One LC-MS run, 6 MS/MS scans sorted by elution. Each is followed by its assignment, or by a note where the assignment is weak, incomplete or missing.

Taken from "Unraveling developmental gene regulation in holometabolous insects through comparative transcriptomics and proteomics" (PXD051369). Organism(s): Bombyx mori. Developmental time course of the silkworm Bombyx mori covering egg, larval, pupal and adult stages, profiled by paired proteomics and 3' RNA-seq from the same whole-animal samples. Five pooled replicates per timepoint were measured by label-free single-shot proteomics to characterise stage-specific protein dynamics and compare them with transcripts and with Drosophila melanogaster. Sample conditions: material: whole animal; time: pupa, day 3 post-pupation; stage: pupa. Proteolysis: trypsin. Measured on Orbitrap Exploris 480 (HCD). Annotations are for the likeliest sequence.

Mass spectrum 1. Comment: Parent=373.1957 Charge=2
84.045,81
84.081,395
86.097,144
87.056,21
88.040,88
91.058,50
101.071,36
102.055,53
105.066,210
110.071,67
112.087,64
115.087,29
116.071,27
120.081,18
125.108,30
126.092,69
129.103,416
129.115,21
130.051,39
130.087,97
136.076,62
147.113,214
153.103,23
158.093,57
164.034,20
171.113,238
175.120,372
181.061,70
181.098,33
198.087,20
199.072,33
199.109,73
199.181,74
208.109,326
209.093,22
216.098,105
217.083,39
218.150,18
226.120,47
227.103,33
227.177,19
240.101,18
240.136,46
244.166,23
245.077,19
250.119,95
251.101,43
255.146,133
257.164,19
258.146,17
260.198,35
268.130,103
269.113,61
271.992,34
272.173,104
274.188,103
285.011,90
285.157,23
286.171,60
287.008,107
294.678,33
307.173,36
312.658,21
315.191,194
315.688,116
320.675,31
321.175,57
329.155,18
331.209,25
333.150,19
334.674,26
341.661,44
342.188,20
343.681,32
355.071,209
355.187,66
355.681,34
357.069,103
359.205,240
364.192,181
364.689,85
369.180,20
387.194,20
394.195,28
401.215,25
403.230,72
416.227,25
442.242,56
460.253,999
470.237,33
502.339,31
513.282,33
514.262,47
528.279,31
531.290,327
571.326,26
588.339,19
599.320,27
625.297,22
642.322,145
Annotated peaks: 112.087 -> Imm-R-NH3, 129.115 -> Imm-R, 158.093 -> y1-NH3, 175.120 -> y1, 255.146 -> y2-NH3, 258.146 -> a3, 268.130 -> b3-H2O, 272.173 -> y2, 320.675 -> y6-H2O 2+, 359.205 -> y3, 364.192 -> parent-H2O 2+, 369.180 -> b4-H2O, 442.242 -> y4-H2O, 460.253 -> y4
Putative peptide: SPTTSPR [0.55] or anything else [0.45]

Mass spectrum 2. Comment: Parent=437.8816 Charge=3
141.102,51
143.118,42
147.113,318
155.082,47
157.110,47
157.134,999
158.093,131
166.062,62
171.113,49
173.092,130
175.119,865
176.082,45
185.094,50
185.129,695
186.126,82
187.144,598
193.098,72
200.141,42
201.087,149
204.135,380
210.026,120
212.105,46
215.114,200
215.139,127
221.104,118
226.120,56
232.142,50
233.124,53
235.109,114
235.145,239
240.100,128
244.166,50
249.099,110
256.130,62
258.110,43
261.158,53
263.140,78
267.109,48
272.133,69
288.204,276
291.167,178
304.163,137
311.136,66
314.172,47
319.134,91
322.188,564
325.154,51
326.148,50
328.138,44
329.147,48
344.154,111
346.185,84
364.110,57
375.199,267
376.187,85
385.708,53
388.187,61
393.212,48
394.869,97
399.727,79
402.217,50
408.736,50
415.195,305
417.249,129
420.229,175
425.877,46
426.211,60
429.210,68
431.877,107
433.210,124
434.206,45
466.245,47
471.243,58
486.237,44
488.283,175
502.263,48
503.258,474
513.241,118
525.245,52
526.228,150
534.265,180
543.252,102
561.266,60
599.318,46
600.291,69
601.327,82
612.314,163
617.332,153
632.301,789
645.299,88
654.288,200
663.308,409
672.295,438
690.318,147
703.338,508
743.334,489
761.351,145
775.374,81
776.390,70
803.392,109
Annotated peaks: 157.110 -> y1-H2O, 158.093 -> y1-NH3, 175.119 -> y1, 249.099 -> b2-H2O, 267.109 -> b2, 288.204 -> y2, 394.869 -> y10 3+, 417.249 -> y3, 431.877 -> parent-H2O 3+, 466.245 -> y8 2+, 488.283 -> y4, 599.318 -> y5-H2O, 617.332 -> y5, 803.392 -> y7
Putative peptide: EHNKGEEAELR [0.90]
Bond coverage: 9 of 10
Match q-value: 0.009
Protein's organism: Bombyx mori

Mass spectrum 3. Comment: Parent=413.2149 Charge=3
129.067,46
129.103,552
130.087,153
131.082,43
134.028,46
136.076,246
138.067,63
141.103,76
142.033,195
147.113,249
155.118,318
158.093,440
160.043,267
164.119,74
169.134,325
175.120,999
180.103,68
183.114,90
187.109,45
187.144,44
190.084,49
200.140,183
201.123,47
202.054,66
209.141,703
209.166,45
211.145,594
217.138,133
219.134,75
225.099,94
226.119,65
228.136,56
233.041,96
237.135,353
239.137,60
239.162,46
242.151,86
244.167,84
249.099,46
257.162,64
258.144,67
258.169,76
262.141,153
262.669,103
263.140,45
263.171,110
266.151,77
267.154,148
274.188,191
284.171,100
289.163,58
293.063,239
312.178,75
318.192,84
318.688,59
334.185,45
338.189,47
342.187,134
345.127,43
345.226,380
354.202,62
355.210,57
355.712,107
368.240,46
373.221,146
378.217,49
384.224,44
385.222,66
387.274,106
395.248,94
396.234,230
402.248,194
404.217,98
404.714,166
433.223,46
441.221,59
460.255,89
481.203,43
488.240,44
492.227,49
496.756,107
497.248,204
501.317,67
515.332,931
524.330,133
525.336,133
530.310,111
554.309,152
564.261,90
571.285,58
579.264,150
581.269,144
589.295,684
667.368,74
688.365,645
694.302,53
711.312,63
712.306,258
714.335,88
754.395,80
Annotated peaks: 158.093 -> y1-NH3, 175.120 -> y1, 200.140 -> a2, 228.136 -> b2, 289.163 -> y2, 334.185 -> y5 2+, 385.222 -> y3-NH3, 402.248 -> y3, 433.223 -> y7-NH3 2+, 496.756 -> y8-H2O 2+, 497.248 -> y8-NH3 2+, 530.310 -> y4, 571.285 -> b5, 667.368 -> y5, 754.395 -> y6
Putative peptide: NLQQSHQINR [0.75] or anything else [0.25]

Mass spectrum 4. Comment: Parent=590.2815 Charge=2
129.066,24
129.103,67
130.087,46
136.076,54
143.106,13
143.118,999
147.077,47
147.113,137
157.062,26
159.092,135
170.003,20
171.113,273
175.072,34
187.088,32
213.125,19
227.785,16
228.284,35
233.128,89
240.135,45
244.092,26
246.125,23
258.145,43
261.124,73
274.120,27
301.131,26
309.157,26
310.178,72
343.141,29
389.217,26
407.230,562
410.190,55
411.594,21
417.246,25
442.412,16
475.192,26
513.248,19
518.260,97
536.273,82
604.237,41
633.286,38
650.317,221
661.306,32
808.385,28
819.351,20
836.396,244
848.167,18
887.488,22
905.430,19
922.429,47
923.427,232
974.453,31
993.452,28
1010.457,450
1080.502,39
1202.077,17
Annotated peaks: 240.135 -> b3-H2O, 258.145 -> b3, 417.246 -> y3, 808.385 -> y6, 922.429 -> y7, 1080.502 -> y9
Putative peptide: VSANFEDIER [0.80] or anything else [0.20]
Another precursor seems to contribute: GLSSWNEPYK [z=2] - 147.113 -> y1, 171.113 -> b2, 310.178 -> y2, 407.230 -> y3, 536.273 -> y4, 650.317 -> y5, 836.396 -> y6, 923.427 -> y7, 1010.457 -> y8

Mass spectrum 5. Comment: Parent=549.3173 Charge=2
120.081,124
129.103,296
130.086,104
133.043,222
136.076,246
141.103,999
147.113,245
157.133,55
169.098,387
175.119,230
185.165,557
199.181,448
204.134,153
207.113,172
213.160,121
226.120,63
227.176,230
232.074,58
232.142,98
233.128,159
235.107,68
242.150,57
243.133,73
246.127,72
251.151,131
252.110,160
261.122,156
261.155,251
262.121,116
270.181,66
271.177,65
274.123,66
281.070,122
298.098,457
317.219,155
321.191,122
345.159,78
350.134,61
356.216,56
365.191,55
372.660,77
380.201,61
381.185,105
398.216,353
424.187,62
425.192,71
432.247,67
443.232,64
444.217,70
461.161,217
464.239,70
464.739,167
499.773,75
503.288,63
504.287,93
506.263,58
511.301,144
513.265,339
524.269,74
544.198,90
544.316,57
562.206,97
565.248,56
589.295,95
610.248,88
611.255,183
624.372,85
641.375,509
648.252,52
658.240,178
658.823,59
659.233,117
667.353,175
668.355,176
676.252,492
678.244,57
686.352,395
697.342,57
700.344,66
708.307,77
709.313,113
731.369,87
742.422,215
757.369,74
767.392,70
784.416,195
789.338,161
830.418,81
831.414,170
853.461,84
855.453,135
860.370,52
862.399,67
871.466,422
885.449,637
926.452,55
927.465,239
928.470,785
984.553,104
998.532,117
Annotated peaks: 175.119 -> y1, 199.181 -> a2, 227.176 -> b2, 321.191 -> y6 2+, 356.216 -> b3, 544.316 -> y5, 641.375 -> y6, 742.422 -> y7, 853.461 -> y8-H2O, 871.466 -> y8, 984.553 -> y9
Putative peptide: ILETPGLQAR [0.80] or anything else [0.20]
Another precursor seems to contribute: C[Carbamidomethyl]HYTNIAC[Carbamidomethyl]LLHNK [z=3] - 147.113 -> y1, 261.155 -> y2, 298.098 -> b2, 398.216 -> y3, 461.161 -> b3, 511.301 -> y4, 562.206 -> b4, 676.252 -> b5, 784.416 -> y6, 789.338 -> b6, 855.453 -> y7, 860.370 -> b7

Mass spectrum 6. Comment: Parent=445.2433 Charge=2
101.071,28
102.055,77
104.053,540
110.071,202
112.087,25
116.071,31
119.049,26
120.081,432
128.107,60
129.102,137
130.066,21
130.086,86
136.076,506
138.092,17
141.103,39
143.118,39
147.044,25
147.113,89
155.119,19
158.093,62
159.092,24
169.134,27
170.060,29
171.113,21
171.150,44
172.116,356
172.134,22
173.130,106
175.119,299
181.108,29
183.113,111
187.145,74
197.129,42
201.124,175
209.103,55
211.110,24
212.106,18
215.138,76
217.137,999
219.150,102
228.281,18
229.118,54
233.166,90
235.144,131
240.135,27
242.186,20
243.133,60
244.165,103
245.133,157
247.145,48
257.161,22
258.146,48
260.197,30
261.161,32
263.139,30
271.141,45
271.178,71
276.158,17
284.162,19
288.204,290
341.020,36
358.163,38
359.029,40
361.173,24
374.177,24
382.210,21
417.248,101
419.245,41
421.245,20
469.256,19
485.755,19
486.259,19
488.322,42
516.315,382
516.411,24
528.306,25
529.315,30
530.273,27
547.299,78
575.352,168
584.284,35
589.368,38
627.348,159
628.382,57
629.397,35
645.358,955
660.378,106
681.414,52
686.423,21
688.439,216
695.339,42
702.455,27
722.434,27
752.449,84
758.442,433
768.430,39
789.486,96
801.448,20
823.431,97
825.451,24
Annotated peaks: 102.055 -> Imm-E, 104.053 -> Imm-M, 112.087 -> Imm-R-NH3, 158.093 -> y1-NH3, 175.119 -> y1, 201.124 -> int(EV-CO), 211.110 -> int(EV-H2O), 215.138 -> int(LE-CO), 217.137 -> a2, 229.118 -> int(EV), 243.133 -> int(LE), 245.133 -> b2, 271.178 -> y2-NH3, 288.204 -> y2, 358.163 -> int(EVE), 374.177 -> b3, 417.248 -> y3, 516.315 -> y4, 627.348 -> y5-H2O, 645.358 -> y5, 758.442 -> y6
Putative peptide: MLEVELR [0.95]
Bond coverage: 6 of 6
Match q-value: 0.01